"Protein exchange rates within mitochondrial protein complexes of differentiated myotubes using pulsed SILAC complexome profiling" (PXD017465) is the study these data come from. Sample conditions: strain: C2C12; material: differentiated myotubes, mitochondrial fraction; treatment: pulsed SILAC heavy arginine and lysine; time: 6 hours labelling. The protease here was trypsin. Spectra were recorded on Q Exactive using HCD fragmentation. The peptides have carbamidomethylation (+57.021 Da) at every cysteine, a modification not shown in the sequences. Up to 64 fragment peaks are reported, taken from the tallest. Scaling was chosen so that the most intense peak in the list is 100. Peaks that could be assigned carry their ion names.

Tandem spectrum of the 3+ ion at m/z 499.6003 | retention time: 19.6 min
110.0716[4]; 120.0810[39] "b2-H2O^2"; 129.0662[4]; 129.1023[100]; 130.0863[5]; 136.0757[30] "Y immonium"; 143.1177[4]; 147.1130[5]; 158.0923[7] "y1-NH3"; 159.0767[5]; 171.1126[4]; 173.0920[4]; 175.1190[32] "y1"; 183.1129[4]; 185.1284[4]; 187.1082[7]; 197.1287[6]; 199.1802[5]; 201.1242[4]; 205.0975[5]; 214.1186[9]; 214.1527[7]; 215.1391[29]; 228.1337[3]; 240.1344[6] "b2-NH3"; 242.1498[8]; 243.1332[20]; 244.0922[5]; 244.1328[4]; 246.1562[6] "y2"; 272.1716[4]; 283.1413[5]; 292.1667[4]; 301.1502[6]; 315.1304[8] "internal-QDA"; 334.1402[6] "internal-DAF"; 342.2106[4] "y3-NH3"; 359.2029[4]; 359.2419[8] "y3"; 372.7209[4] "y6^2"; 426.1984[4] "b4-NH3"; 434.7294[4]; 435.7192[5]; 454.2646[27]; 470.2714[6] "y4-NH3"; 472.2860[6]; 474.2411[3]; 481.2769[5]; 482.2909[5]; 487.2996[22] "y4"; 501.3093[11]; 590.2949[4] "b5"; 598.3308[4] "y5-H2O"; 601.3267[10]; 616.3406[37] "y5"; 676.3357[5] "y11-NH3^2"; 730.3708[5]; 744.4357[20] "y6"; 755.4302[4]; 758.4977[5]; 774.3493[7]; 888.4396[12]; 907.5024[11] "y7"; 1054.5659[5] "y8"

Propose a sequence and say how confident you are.
KQDAFYKEQLAR, probability 99%

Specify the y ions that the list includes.
y1, y2, y3, y4, y5, y6, y7 and y8.

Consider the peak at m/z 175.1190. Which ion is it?
m/z: 175.1190 | Ion: y1 | Description: the last residue (R), charge 1+

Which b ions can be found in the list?
b5.

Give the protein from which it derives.
MICOS complex subunit Mic19 (Chchd3, Q9CRB9), residues 136 to 147.